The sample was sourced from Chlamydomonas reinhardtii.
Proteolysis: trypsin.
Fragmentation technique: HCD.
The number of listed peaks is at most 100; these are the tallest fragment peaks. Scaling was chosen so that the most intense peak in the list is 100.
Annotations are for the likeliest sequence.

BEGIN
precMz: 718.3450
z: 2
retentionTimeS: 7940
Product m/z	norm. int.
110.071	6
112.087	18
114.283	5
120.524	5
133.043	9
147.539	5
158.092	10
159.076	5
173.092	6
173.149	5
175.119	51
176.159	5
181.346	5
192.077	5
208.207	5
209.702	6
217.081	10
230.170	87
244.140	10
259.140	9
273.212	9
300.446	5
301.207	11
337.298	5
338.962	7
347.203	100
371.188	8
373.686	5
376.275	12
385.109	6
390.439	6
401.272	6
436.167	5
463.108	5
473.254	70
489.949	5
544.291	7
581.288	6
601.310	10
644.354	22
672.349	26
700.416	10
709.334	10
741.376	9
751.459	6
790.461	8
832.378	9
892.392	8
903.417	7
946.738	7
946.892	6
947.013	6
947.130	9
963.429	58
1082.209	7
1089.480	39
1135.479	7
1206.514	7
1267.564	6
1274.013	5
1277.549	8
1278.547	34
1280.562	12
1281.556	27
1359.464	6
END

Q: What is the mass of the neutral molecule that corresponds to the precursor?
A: 1434.675 Da, obtained as 2 × (m/z − 1.00728).

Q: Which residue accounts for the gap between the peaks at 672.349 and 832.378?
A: The spacing comes out at 160.029. That corresponds to cysteine (C) with carbamidomethylation, residue mass 160.031.

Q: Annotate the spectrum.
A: 175.119: y1 +R, 347.203: y3 +AT, 892.392: y9, 963.429: y10 +A, 1135.479: y12 +GD, 301.207: b1 +[+229.1629]-A, 473.254: b3 +GD, 544.291: b4 +A, 601.310: b5 +G, 672.349: b6 +A, 832.378: b7 +C[+57.0215], 903.417: b8 +A, 1089.480: b10 +AD, 158.092: y1-17, 259.140: y2-17, 273.212: a1, 644.354: a6, 709.334: parent-18^2, 173.092: AT internal, 112.087: immonium R-17, 133.043: immonium C(cam), 230.170: tag ion

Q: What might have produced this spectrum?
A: [+229.1629]-AGDAGAC[+57.0215]AADATR
Confidence: 0.99

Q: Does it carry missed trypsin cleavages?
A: Zero missed sites.